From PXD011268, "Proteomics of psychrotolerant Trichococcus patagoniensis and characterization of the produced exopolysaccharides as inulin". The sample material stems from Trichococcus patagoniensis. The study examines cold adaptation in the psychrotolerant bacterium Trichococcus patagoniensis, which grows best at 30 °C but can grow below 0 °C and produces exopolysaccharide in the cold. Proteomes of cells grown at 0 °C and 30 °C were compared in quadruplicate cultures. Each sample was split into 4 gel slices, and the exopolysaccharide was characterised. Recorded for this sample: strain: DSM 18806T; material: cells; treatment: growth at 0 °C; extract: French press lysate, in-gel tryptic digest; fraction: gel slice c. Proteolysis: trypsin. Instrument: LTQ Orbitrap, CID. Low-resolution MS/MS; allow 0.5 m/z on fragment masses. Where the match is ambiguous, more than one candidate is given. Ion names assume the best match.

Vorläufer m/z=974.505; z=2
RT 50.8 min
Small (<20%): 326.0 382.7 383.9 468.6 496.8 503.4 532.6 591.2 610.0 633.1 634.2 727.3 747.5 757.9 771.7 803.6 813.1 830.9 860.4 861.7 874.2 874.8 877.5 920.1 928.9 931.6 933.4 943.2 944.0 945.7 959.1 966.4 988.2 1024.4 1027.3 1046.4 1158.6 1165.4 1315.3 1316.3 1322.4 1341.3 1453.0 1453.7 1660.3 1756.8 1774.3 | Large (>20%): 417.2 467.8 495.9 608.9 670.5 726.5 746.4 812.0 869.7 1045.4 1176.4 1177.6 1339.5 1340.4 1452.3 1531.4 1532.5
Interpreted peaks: 417.2 = y3 +ELR, 633.1 = y5 +TD, 746.4 = y6 +I, 874.2 = y7 +K, 988.2 = y8 +N, 1045.4 = y9 +G, 1176.4 = y10 +M, 1339.5 = y11 +Y, 670.5 = y11^2, 1452.3 = y12 +I, 812.0 = y14^2 +GI, 869.7 = y15^2 +D, 326.0 = b3 +[Gln->pyro-Glu]-QVD, 382.7 = b4 +G, 495.9 = b5 +I, 608.9 = b6 +I, 1315.3 = b12, 1531.4 = b14 +TD, 830.9 = b15^2 +E, 1027.3 = y9-H2O, 1322.4 = y11-NH3, 860.4 = y15-H2O^2, 591.2 = b6-H2O, 943.2 = b9-NH3, 1756.8 = b16-NH3, 496.8 = b5 iso1, 610.0 = b6 iso1, 634.2 = y5 iso1, 747.5 = y6 iso1, 1046.4 = y9 iso1, 1340.4 = y11 iso1, 1532.5 = b14 iso1
Best match: [Gln->pyro-Glu]-QVDGIIYMGNKITDELR - 99%
Monoisotopic mass: 1946.9772 Da | Backbone bonds with an ion: 13 of 16 | Protein match: Catabolite control protein A (C8U37_109115, A0A2T5IKK2) | Protein's organism: Trichococcus patagoniensis | Precursor neutral mass: 1946.995 Da | Order not fixed by the main ion series: Q1-V2, T13-D14, L16-R17